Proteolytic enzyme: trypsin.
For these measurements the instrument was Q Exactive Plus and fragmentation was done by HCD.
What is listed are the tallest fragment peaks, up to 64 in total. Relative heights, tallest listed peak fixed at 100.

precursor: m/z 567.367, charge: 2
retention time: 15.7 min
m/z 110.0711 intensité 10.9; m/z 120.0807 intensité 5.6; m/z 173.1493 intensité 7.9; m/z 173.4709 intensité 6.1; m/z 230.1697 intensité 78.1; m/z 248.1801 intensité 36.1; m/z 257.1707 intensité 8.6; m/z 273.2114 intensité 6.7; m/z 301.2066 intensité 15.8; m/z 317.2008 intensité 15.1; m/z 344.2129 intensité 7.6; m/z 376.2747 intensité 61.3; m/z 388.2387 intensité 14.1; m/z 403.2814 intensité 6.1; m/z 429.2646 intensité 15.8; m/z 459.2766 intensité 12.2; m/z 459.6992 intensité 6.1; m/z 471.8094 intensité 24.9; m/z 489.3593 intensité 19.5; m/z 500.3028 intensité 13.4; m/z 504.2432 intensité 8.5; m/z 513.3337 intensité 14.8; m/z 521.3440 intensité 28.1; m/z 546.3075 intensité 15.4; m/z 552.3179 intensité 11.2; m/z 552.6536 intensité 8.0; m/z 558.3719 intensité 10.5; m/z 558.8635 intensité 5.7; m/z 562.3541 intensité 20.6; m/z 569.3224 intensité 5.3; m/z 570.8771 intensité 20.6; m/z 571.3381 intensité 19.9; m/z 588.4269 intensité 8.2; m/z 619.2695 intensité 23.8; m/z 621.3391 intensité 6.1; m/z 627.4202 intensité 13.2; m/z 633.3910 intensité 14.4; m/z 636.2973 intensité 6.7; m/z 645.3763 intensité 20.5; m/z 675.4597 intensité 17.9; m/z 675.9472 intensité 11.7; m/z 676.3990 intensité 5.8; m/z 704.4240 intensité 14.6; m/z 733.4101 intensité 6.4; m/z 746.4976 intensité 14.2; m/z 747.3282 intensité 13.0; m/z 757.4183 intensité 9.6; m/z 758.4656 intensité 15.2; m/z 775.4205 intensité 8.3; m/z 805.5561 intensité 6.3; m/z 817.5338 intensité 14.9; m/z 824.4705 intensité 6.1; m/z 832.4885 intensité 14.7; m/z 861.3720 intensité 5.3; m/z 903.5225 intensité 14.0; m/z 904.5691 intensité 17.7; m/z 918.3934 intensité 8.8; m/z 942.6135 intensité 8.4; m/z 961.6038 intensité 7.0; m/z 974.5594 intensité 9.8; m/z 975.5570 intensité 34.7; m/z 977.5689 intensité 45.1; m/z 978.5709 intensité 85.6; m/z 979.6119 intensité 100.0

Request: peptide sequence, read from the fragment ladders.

Neutral precursor mass: 1132.719 Da, from m/z 567.367 at charge 2+.

The y ladder begins at 19.018 (water plus a proton) and is read from the C-terminus:
y1 376.2747: +357.2569 = K(+229.16)
y2 489.3593: +113.0846 = L/I
y3 588.4269: +99.0676 = V
y4 675.4597: +87.0328 = S
y5 746.4976: +71.0379 = A
y6 817.5338: +71.0362 = A
The last y ion falls 316.19 short of MH+, which corresponds to S with the terminal +229.16

b series, read from the N-terminus, starting from a proton (1.007):
b1 317.2008: +316.1935 = S with the terminal +229.16
b2 388.2387: +71.0379 = A
b3 459.2766: +71.0379 = A
b4 546.3075: +87.0309 = S
b5 645.3763: +99.0688 = V
b6 758.4656: +113.0893 = L/I
Subtract the last b ion from the whole peptide (MH+, less water): 357.25 = K(+229.16)

With a calculated mass of 1132.722 Da, [TMT6plex]-SAASVLK[TMT6plex] is the matched peptide. The masses do not tell L from I, so that choice is not read from the ladders.

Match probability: 0.99
Peak identities: whole tag 230.1697; b1 317.2008; y1 376.2747; b2 388.2387; b3 459.2766; y2 489.3593; b4 546.3075; y3 588.4269; b5 645.3763; y4 675.4597; y5 746.4976; b6 758.4656; y6 817.5338